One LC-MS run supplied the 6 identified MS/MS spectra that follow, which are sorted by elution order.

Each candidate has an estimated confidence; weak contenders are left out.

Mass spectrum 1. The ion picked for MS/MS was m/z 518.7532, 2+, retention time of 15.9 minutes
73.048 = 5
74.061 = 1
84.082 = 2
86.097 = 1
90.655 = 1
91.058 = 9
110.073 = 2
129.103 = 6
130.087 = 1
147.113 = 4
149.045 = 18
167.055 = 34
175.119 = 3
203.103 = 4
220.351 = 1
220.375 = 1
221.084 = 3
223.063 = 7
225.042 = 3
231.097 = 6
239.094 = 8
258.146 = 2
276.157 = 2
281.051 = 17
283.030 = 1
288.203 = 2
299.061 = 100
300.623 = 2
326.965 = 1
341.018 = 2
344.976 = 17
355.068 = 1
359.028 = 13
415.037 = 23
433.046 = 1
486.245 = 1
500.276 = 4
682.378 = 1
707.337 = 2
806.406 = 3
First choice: TEVAECKEK, probability 0.90
Precursor error: +1.1 ppm; Backbone bonds with an ion: 4 of 8
Assigned peaks:
73.048 = 5 ?
74.061 = 1 a1
84.082 = 2 immonium K-NH3
86.097 = 1 ?
90.655 = 1 ?
91.058 = 9 ?
110.073 = 2 ?
129.103 = 6 y1-H2O
130.087 = 1 y1-NH3
147.113 = 4 y1
149.045 = 18 ?
167.055 = 34 ?
175.119 = 3 ?
203.103 = 4 a2
220.351 = 1 ?
220.375 = 1 ?
221.084 = 3 ?
223.063 = 7 ?
225.042 = 3 ?
231.097 = 6 b2
239.094 = 8 ?
258.146 = 2 y2-H2O
276.157 = 2 y2
281.051 = 17 ?
283.030 = 1 ?
288.203 = 2 ?
299.061 = 100 ?
300.623 = 2 ?
326.965 = 1 ?
341.018 = 2 ?
344.976 = 17 ?
355.068 = 1 ?
359.028 = 13 ?
415.037 = 23 ?
433.046 = 1 ?
486.245 = 1 ?
500.276 = 4 ?
682.378 = 1 ?
707.337 = 2 y6
806.406 = 3 y7

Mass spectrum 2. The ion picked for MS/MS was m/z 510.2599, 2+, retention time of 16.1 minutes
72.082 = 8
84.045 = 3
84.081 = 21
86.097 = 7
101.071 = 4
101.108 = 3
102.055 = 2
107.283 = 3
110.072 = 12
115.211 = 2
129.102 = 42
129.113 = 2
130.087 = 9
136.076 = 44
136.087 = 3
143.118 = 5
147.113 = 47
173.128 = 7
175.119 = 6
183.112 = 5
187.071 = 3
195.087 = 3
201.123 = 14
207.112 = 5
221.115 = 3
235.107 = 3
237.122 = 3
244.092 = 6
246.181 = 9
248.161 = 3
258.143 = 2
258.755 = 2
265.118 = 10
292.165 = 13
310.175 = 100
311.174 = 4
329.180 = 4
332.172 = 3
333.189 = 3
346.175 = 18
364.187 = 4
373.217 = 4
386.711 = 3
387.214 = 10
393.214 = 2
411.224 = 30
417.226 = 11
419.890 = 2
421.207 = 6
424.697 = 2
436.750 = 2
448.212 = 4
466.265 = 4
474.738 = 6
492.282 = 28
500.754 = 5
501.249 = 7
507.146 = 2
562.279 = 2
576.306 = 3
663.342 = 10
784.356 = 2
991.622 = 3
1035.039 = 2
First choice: ADGLSKDASR, probability 0.90
Precursor error: +0.9 ppm; Backbone bonds with an ion: 8 of 9
Assigned peaks:
72.082 = 8 ?
84.045 = 3 ?
84.081 = 21 immonium K-NH3
86.097 = 7 immonium L/I
101.071 = 4 ?
101.108 = 3 immonium K
102.055 = 2 ?
107.283 = 3 ?
110.072 = 12 ?
115.211 = 2 ?
129.102 = 42 ?
129.113 = 2 immonium R
130.087 = 9 ?
136.076 = 44 ?
136.087 = 3 ?
143.118 = 5 ?
147.113 = 47 ?
173.128 = 7 ?
175.119 = 6 y1
183.112 = 5 ?
187.071 = 3 b2
195.087 = 3 ?
201.123 = 14 ?
207.112 = 5 ?
221.115 = 3 ?
235.107 = 3 ?
237.122 = 3 ?
244.092 = 6 b3
246.181 = 9 ?
248.161 = 3 ?
258.143 = 2 ?
258.755 = 2 ?
265.118 = 10 ?
292.165 = 13 ?
310.175 = 100 ?
311.174 = 4 ?
329.180 = 4 ?
332.172 = 3 y6^2+
333.189 = 3 y3
346.175 = 18 ?
364.187 = 4 ?
373.217 = 4 ?
386.711 = 3 ?
387.214 = 10 ?
393.214 = 2 ?
411.224 = 30 ?
417.226 = 11 y8^2+
419.890 = 2 ?
421.207 = 6 ?
424.697 = 2 ?
436.750 = 2 ?
448.212 = 4 y4
466.265 = 4 ?
474.738 = 6 y9^2+
492.282 = 28 ?
500.754 = 5 ?
501.249 = 7 p-H2O^2+
507.146 = 2 ?
562.279 = 2 ?
576.306 = 3 y5
663.342 = 10 y6
784.356 = 2 ?
991.622 = 3 ?
1035.039 = 2 ?

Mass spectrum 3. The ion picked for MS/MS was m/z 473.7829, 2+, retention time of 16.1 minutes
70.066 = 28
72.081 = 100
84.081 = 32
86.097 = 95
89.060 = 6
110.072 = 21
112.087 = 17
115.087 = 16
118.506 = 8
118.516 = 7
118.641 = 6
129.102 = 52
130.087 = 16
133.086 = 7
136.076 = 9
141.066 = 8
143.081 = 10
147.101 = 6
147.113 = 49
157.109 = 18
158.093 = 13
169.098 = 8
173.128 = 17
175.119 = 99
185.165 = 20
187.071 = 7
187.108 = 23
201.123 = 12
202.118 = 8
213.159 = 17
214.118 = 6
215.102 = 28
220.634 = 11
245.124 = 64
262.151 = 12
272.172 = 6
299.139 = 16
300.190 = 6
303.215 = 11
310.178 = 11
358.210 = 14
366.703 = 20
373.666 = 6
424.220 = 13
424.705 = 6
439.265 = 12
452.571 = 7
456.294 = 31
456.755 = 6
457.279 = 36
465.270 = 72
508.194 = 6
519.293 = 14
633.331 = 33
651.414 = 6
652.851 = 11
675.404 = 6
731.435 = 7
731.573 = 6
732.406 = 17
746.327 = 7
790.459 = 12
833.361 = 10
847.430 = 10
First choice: RYIKNPR, probability 0.85
Precursor error: +0.4 ppm; Backbone bonds with an ion: 3 of 6
Assigned peaks:
70.066 = 28 immonium P
72.081 = 100 ?
84.081 = 32 immonium K-NH3
86.097 = 95 immonium L/I
89.060 = 6 ?
110.072 = 21 ?
112.087 = 17 immonium R-NH3
115.087 = 16 ?
118.506 = 8 ?
118.516 = 7 ?
118.641 = 6 ?
129.102 = 52 ?
130.087 = 16 ?
133.086 = 7 ?
136.076 = 9 immonium Y
141.066 = 8 ?
143.081 = 10 ?
147.101 = 6 ?
147.113 = 49 ?
157.109 = 18 y1-H2O
158.093 = 13 y1-NH3
169.098 = 8 ?
173.128 = 17 ?
175.119 = 99 y1
185.165 = 20 ?
187.071 = 7 ?
187.108 = 23 ?
201.123 = 12 ?
202.118 = 8 ?
213.159 = 17 ?
214.118 = 6 ?
215.102 = 28 ?
220.634 = 11 ?
245.124 = 64 ?
262.151 = 12 ?
272.172 = 6 y2
299.139 = 16 ?
300.190 = 6 ?
303.215 = 11 ?
310.178 = 11 ?
358.210 = 14 ?
366.703 = 20 ?
373.666 = 6 ?
424.220 = 13 ?
424.705 = 6 ?
439.265 = 12 ?
452.571 = 7 ?
456.294 = 31 ?
456.755 = 6 ?
457.279 = 36 ?
465.270 = 72 p-NH3^2+
508.194 = 6 ?
519.293 = 14 int(YIKN)
633.331 = 33 ?
651.414 = 6 ?
652.851 = 11 ?
675.404 = 6 b5
731.435 = 7 ?
731.573 = 6 ?
732.406 = 17 ?
746.327 = 7 ?
790.459 = 12 y6
833.361 = 10 ?
847.430 = 10 ?

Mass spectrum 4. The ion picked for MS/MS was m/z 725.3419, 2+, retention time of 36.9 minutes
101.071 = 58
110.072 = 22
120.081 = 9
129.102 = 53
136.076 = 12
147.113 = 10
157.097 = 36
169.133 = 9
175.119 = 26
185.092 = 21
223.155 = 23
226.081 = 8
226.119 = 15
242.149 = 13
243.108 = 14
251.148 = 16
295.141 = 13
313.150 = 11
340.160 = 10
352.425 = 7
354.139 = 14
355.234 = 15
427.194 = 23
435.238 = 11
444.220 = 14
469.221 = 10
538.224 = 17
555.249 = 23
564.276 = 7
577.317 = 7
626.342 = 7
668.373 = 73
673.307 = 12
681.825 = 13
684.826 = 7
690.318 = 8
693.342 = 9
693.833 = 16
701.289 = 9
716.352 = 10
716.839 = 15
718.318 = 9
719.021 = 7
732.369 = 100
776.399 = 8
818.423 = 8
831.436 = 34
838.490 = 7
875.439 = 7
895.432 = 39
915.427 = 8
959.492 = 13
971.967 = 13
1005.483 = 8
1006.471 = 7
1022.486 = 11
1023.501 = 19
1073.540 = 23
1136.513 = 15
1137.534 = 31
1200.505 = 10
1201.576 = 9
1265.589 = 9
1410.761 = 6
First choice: SPQNQYPAELM(ox)R, probability 0.99
Precursor error: -1.8 ppm; Backbone bonds with an ion: 9 of 11
Assigned peaks:
101.071 = 58 immonium Q
110.072 = 22 ?
120.081 = 9 ?
129.102 = 53 ?
136.076 = 12 immonium Y
147.113 = 10 ?
157.097 = 36 a2
169.133 = 9 ?
175.119 = 26 y1
185.092 = 21 b2
223.155 = 23 ?
226.081 = 8 ?
226.119 = 15 int(PQ)
242.149 = 13 ?
243.108 = 14 int(QN)
251.148 = 16 ?
295.141 = 13 b3-H2O
313.150 = 11 b3
340.160 = 10 int(PQN)
352.425 = 7 ?
354.139 = 14 ?
355.234 = 15 ?
427.194 = 23 b4
435.238 = 11 y3
444.220 = 14 ?
469.221 = 10 ?
538.224 = 17 b5-NH3
555.249 = 23 b5
564.276 = 7 y4
577.317 = 7 ?
626.342 = 7 ?
668.373 = 73 y6-CH4SO
673.307 = 12 y11-NH3^2+
681.825 = 13 y11^2+
684.826 = 7 ?
690.318 = 8 a6
693.342 = 9 p-CH4SO^2+
693.833 = 16 ?
701.289 = 9 b6-NH3
716.352 = 10 ?
716.839 = 15 ?
718.318 = 9 b6
719.021 = 7 ?
732.369 = 100 y6
776.399 = 8 ?
818.423 = 8 ?
831.436 = 34 y7-CH4SO
838.490 = 7 ?
875.439 = 7 ?
895.432 = 39 y7
915.427 = 8 ?
959.492 = 13 y8-CH4SO
971.967 = 13 ?
1005.483 = 8 y8-H2O
1006.471 = 7 y8-NH3
1022.486 = 11 ?
1023.501 = 19 y8
1073.540 = 23 y9-CH4SO
1136.513 = 15 ?
1137.534 = 31 y9
1200.505 = 10 ?
1201.576 = 9 ?
1265.589 = 9 y10
1410.761 = 6 ?

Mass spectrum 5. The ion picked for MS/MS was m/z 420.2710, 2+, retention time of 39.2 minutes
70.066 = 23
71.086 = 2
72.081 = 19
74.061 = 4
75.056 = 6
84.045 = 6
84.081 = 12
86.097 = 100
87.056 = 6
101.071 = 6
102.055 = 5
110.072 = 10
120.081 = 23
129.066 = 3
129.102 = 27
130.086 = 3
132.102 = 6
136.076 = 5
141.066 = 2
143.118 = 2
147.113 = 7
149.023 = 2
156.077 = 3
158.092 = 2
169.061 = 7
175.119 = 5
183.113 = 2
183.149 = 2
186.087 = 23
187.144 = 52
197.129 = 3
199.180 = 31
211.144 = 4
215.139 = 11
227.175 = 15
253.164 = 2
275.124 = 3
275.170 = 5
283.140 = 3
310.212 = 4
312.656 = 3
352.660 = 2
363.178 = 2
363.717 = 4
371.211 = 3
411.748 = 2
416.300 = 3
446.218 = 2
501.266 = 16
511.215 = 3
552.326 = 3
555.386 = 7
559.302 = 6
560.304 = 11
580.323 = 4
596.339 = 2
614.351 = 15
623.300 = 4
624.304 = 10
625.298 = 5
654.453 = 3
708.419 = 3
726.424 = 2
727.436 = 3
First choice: GQVPLVVK, probability 0.90
Precursor error: -0.2 ppm; Backbone bonds with an ion: 3 of 7
Assigned peaks:
70.066 = 23 immonium P
71.086 = 2 ?
72.081 = 19 immonium V
74.061 = 4 ?
75.056 = 6 ?
84.045 = 6 immonium Q-NH3
84.081 = 12 immonium K-NH3
86.097 = 100 immonium L/I
87.056 = 6 ?
101.071 = 6 immonium Q
102.055 = 5 ?
110.072 = 10 ?
120.081 = 23 ?
129.066 = 3 ?
129.102 = 27 y1-H2O
130.086 = 3 y1-NH3
132.102 = 6 ?
136.076 = 5 ?
141.066 = 2 ?
143.118 = 2 ?
147.113 = 7 y1
149.023 = 2 ?
156.077 = 3 ?
158.092 = 2 a2
169.061 = 7 b2-NH3
175.119 = 5 ?
183.113 = 2 ?
183.149 = 2 ?
186.087 = 23 b2
187.144 = 52 ?
197.129 = 3 ?
199.180 = 31 ?
211.144 = 4 ?
215.139 = 11 ?
227.175 = 15 ?
253.164 = 2 ?
275.124 = 3 ?
275.170 = 5 ?
283.140 = 3 ?
310.212 = 4 int(VPL)
312.656 = 3 ?
352.660 = 2 ?
363.178 = 2 ?
363.717 = 4 ?
371.211 = 3 ?
411.748 = 2 ?
416.300 = 3 ?
446.218 = 2 ?
501.266 = 16 ?
511.215 = 3 ?
552.326 = 3 ?
555.386 = 7 y5
559.302 = 6 ?
560.304 = 11 ?
580.323 = 4 ?
596.339 = 2 ?
614.351 = 15 ?
623.300 = 4 ?
624.304 = 10 ?
625.298 = 5 ?
654.453 = 3 y6
708.419 = 3 ?
726.424 = 2 ?
727.436 = 3 ?

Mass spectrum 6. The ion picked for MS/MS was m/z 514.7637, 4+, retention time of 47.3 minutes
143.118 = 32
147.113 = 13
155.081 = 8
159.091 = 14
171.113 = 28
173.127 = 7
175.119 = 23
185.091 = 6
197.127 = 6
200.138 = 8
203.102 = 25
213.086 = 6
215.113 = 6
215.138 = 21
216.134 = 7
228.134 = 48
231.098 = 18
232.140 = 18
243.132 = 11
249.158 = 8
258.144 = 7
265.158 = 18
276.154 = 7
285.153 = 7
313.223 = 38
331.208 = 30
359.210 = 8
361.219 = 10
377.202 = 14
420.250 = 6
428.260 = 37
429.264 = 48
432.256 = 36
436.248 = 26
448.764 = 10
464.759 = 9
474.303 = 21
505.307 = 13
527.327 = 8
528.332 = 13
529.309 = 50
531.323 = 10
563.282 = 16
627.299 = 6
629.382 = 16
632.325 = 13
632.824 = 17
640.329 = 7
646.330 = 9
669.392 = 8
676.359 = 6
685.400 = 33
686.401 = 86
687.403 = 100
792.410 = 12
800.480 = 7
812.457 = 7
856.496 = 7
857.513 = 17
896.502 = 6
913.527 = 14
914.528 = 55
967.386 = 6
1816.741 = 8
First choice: TELESLKHQQDALWTEK, probability 0.90
Precursor error: -0.8 ppm; Backbone bonds with an ion: 7 of 16
Assigned peaks:
143.118 = 32 ?
147.113 = 13 y1
155.081 = 8 ?
159.091 = 14 immonium W
171.113 = 28 ?
173.127 = 7 ?
175.119 = 23 ?
185.091 = 6 ?
197.127 = 6 ?
200.138 = 8 ?
203.102 = 25 a2
213.086 = 6 b2-H2O
215.113 = 6 ?
215.138 = 21 ?
216.134 = 7 ?
228.134 = 48 ?
231.098 = 18 b2
232.140 = 18 ?
243.132 = 11 ?
249.158 = 8 ?
258.144 = 7 y2-H2O
265.158 = 18 ?
276.154 = 7 y2
285.153 = 7 ?
313.223 = 38 ?
331.208 = 30 ?
359.210 = 8 ?
361.219 = 10 ?
377.202 = 14 y3
420.250 = 6 ?
428.260 = 37 ?
429.264 = 48 ?
432.256 = 36 ?
436.248 = 26 ?
448.764 = 10 ?
464.759 = 9 ?
474.303 = 21 ?
505.307 = 13 ?
527.327 = 8 ?
528.332 = 13 ?
529.309 = 50 ?
531.323 = 10 ?
563.282 = 16 y4
627.299 = 6 ?
629.382 = 16 ?
632.325 = 13 ?
632.824 = 17 ?
640.329 = 7 ?
646.330 = 9 ?
669.392 = 8 ?
676.359 = 6 y5
685.400 = 33 ?
686.401 = 86 ?
687.403 = 100 ?
792.410 = 12 y13^2+
800.480 = 7 ?
812.457 = 7 ?
856.496 = 7 ?
857.513 = 17 ?
896.502 = 6 ?
913.527 = 14 ?
914.528 = 55 ?
967.386 = 6 ?
1816.741 = 8 ?

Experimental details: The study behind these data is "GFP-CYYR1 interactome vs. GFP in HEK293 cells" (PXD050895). Species sampled: Homo sapiens. Recorded for this sample: strain: HEK293; material: cell lysate; extract: GFP-Trap affinity pull-down. The digest was prepared with trypsin. Note that the data were acquired on Q Exactive HF-X with HCD fragmentation.